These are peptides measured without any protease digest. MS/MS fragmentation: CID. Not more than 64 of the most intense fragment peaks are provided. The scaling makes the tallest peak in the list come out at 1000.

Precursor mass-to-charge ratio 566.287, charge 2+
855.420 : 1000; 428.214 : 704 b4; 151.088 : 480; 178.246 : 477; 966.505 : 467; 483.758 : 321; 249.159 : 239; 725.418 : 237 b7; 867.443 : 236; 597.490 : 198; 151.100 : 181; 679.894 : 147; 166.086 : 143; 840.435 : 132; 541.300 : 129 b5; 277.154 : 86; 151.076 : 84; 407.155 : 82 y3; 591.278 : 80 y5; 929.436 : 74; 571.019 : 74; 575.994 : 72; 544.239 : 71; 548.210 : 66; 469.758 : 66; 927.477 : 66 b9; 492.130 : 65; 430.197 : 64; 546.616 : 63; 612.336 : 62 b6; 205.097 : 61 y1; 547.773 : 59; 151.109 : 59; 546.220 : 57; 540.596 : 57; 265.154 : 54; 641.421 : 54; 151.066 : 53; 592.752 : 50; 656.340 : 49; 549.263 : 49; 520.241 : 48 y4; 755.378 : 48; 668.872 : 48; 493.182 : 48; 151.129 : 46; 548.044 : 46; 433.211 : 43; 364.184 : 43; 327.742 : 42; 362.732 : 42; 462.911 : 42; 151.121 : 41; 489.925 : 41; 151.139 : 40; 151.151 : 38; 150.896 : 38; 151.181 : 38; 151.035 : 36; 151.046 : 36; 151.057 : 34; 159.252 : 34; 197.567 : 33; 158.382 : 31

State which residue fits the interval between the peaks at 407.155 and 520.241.
The residue mass of leucine or isoleucine (L/I) is 113.084, which matches the gap of 113.086.

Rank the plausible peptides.
QELGLALDSW
Probability correct: 0.99
Other candidates: none close

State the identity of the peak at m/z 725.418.
m/z 725.418 corresponds to b7, i.e. the first 7 residues (QELGLAL), charge 1+.

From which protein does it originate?
Phosphoribosylformylglycinamidine synthase (PFAS, O15067), residues 189 to 198.

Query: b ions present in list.
b4, b5, b6, b7 and b9.